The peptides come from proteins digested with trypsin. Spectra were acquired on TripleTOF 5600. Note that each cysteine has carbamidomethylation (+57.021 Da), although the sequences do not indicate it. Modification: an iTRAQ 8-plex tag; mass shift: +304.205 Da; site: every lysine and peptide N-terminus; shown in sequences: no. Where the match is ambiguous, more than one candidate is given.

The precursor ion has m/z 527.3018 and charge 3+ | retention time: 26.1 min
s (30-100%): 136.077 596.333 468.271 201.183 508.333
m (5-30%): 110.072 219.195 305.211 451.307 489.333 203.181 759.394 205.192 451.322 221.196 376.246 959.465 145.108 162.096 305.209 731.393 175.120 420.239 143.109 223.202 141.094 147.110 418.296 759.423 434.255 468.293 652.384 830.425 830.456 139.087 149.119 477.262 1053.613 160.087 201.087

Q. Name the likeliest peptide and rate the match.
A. YQYAELGK
Estimated probability: 99%

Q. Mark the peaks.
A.
136.077	Y immonium
201.087	internal-AE
305.209	cleaved tag
451.322	y1
468.271	b1
508.333	y2
596.333	b2
731.393	a3
759.394	b3
830.425	b4
959.465	b5

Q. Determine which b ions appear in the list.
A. b1, b2, b3, b4 and b5.